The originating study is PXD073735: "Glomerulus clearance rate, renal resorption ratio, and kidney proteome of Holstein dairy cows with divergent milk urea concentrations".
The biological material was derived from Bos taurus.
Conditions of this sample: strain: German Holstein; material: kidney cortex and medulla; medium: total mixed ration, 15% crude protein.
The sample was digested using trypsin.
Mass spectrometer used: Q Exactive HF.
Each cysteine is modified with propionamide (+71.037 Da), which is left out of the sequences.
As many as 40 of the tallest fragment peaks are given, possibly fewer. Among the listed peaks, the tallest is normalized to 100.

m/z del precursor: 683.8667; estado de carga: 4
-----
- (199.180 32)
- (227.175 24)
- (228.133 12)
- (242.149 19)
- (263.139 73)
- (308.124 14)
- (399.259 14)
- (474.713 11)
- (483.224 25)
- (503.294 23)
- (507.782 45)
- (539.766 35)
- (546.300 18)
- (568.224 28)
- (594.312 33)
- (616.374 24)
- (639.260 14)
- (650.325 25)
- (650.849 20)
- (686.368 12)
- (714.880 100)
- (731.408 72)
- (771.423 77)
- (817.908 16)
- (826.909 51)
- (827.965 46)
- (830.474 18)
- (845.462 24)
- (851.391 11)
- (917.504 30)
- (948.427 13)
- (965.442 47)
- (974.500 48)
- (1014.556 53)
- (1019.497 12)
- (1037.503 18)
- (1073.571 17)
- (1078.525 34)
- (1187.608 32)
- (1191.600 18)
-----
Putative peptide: GHLDNISNNLLIGAINVENGKANSVR [firm, 99%]
Calculated monoisotopic mass: 2731.4365 Da
Precursor mass error: +0.4 ppm
Share of listed intensity explained: 61%
Bonds covered: 14 of 25
Protein: Aconitate hydratase, mitochondrial (ACO2, P20004)
Position in protein: 608-633
Taxon: Bos taurus
Annotation:
m/z 228.133: int(NI)
m/z 242.149: int(IGA)
m/z 474.713: b9-NH3 2+
m/z 483.224: b9 2+
m/z 539.766: b10 2+
m/z 546.300: y5
m/z 594.312: y11 2+
m/z 650.325: b6
m/z 650.849: y12 2+
m/z 686.368: y13 2+
m/z 714.880: y14 2+
m/z 731.408: y7
m/z 771.423: y15 2+
m/z 827.965: y16 2+
m/z 845.462: y8
m/z 851.391: b8
m/z 948.427: b9-NH3
m/z 965.442: b9
m/z 974.500: y9
m/z 1073.571: y10
m/z 1078.525: b10
m/z 1187.608: y11
m/z 1191.600: b11
Likely co-fragmented peptide: ILATPPEEDAPSVDITNIR, charge 3, m/z 684.36; its peaks: b2 227.175, b4 399.259, y4 503.294, y5 616.374, y7 830.474, y8 917.504, y9 1014.556